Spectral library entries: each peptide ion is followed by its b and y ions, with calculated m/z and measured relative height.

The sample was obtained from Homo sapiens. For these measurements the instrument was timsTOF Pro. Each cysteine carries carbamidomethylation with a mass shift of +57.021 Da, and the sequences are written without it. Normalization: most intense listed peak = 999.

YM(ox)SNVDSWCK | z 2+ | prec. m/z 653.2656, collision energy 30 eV
311.1060	999	b2
580.2548	323	y4
695.2817	416	y5
995.4251	577	y8
1142.4604	298	y9

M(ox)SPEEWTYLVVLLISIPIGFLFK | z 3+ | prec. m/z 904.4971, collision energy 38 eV
407.2653	999	y3
554.3337	626	y4
590.2126	285	b5
611.3552	444	y5
724.4392	460	y6
776.2920	277	b6
821.4920	325	y7
934.5760	595	y8
1021.6081	634	y9
1134.6921	325	y10
1252.5554	492	b10

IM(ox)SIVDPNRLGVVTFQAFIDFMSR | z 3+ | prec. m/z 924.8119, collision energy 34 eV
261.1267	398	b2
393.1915	674	y3
461.2428	999	b4
540.2599	349	y4
560.3112	368	b5
655.2868	398	y5
656.3581	227	b12++
675.3382	496	b6
705.8923	699	b13++
756.4161	527	b14++
768.3709	343	y6
829.9504	600	b15++
893.9797	478	b16++
915.4393	288	y7
929.4982	595	b17++
986.4764	319	y8
1049.5487	417	y18++
1107.0623	460	y19++
1114.5350	472	y9
1156.5964	294	y20++
1256.6545	631	y22++
1261.6034	319	y10